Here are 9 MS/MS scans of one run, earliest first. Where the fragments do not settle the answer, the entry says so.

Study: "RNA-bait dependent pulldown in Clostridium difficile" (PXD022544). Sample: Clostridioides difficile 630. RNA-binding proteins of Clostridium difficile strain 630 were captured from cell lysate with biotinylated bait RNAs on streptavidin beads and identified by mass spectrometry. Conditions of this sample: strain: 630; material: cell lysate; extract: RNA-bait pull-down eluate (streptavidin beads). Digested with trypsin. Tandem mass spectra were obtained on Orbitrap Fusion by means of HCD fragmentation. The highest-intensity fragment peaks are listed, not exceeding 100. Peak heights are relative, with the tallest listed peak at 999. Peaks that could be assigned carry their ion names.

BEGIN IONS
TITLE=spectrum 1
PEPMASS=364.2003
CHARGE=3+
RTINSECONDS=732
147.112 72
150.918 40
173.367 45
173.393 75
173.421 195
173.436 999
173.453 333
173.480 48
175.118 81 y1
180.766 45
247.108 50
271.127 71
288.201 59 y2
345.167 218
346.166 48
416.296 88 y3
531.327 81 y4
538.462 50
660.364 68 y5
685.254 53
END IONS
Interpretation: SQSKEDKIR, 90%
Share of listed intensity explained: 14%
Source protein: 4-hydroxyphenylacetate decarboxylase glycyl radical subunit (hpdB, Q18CP5)
Organism: Clostridioides difficile
Order taken from the database: S1-K4

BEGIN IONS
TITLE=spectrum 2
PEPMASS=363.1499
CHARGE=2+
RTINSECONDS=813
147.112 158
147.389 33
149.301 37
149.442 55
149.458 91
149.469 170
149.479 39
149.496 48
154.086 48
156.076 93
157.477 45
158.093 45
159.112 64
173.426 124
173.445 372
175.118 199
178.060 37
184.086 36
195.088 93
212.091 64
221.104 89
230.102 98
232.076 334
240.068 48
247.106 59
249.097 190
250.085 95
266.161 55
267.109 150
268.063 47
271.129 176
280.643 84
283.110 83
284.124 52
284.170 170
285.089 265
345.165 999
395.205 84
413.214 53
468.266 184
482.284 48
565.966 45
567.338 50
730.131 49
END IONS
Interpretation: unassigned

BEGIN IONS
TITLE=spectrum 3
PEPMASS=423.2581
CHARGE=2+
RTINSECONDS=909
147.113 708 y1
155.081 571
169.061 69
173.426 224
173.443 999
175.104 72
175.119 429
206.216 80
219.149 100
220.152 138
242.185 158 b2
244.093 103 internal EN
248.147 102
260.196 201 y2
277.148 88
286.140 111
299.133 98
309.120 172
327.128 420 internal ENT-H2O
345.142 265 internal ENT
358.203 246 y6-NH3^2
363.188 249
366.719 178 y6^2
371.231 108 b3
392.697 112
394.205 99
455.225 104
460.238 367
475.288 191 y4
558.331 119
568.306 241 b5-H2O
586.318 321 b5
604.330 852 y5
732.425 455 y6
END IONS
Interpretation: LKENTIK, 80%

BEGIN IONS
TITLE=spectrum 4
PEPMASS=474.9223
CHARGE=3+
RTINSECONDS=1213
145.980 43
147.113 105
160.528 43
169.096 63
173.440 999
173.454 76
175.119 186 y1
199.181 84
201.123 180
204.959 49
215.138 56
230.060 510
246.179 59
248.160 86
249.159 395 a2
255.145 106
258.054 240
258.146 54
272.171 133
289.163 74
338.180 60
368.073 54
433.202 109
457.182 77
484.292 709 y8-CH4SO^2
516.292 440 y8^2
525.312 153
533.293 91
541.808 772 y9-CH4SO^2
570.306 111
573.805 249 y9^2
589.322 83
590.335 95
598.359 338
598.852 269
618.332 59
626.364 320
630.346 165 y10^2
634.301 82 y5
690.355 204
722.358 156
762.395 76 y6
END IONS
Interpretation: YLDLRKPSM(ox)QR, 90%
Share of listed intensity explained: 37%
Source protein: Aspartate--tRNA ligase (aspS, Q183H4)
Organism: Clostridioides difficile
Order taken from the database: L4-R5, P7-Q10

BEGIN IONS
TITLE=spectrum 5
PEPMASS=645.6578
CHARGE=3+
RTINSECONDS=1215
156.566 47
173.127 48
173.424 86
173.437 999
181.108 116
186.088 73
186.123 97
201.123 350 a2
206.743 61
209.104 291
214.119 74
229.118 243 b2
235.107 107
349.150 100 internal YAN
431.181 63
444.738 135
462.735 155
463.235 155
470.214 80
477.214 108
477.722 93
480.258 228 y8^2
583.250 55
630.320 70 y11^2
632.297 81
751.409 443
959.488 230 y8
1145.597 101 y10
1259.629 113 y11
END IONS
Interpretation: VEYANVNSVNQNDNKVK, 90%
Share of listed intensity explained: 30%
Source protein: Solute-binding lipoprotein (CD630_11310, Q18AZ4)
Organism: Clostridioides difficile
Order taken from the database: V1-E2, Y3-V6, S8-V9, N10-K17

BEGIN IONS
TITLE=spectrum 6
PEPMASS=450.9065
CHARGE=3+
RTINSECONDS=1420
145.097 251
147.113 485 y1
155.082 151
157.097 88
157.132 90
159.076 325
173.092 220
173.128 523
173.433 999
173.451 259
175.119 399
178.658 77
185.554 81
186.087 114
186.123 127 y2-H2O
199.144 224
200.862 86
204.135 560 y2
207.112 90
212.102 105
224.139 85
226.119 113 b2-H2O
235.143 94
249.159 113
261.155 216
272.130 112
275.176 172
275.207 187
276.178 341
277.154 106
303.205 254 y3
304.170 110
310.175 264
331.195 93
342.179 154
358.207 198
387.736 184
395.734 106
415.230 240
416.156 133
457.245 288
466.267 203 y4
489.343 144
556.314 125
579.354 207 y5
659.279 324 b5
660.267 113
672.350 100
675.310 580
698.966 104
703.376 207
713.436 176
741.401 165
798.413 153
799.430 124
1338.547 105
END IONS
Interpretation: DKYDHIIYVGK, 95%
Share of listed intensity explained: 20%
Source protein: UvrABC system protein C (uvrC, Q180Q8)
Organism: Clostridioides difficile
Order taken from the database: D1-H5

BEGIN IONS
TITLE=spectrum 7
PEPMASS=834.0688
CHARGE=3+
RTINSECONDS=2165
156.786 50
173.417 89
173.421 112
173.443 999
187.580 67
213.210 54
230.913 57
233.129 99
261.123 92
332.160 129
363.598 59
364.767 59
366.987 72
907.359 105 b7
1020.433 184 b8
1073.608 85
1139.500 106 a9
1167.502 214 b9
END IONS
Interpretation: SREEM(ox)EELFPYALEAIDNTVK, 60%

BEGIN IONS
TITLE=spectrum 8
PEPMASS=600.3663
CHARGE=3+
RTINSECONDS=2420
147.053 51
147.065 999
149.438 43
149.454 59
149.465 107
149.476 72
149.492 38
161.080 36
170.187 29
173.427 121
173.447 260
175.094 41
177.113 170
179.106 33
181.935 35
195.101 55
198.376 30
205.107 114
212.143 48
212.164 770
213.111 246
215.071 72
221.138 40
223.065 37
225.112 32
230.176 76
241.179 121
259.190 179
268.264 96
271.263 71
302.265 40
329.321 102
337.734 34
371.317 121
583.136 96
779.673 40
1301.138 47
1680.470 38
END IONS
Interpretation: not identified

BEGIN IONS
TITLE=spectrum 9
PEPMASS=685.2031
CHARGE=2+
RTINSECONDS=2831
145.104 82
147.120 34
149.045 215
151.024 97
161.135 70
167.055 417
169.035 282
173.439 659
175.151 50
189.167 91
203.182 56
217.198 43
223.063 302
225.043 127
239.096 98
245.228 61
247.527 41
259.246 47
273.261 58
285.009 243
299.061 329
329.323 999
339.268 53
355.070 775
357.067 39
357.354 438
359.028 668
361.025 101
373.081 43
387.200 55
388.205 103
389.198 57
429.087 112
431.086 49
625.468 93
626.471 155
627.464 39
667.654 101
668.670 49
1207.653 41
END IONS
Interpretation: no confident match